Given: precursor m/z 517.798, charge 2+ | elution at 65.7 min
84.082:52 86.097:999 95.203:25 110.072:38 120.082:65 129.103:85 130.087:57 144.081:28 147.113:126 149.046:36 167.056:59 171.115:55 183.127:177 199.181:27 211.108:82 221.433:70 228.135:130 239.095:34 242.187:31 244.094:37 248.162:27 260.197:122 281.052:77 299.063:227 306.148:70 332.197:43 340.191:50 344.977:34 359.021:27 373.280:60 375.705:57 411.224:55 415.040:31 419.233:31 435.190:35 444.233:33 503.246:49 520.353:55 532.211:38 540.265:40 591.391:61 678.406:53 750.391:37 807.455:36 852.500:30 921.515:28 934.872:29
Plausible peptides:
  LNESAFLLK (prob. 0.99)
PTMs: none | Calculated monoisotopic mass: 1033.5808 Da | Intensity explained: 59% | Bond coverage: 8 of 8 | Protein: DNA topoisomerase 4 subunit B (parE, Q59961) | Position in protein: 197-205 | Organism: Streptococcus pneumoniae | Neutral mass: 1033.581 Da
Annotated peaks: 84.082 = Imm-K-NH3, 86.097 = Imm-L/I, 120.082 = Imm-F, 129.103 = y1-H2O, 130.087 = y1-NH3, 147.113 = y1, 211.108 = b2-NH3, 228.135 = b2, 242.187 = y2-H2O, 244.094 = NE internal, 260.197 = y2, 332.197 = AFL internal, 373.280 = y3, 435.190 = ESAF internal, 520.353 = y4, 591.391 = y5, 678.406 = y6, 807.455 = y7, 921.515 = y8

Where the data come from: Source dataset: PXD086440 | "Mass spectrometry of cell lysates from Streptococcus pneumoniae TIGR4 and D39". Species listed for the study: Streptococcus pneumoniae TIGR4 and Streptococcus pneumoniae D39. Filtered lysates separated on Superdex 75 SEC; fractions 4-5 concentrated (10 kDa cutoff), run on 12% SDS-PAGE, Coomassie-stained bands excised and trypsin-digested; LC-MS/MS on Q Exactive HF. Experimental condition: strain: TIGR4; genotype: wild type; material: cell lysate; extract: size-exclusion fractions 4-5, >10 kDa, SDS-PAGE band. Digestion protease: trypsin. Instrument: Q Exactive HF.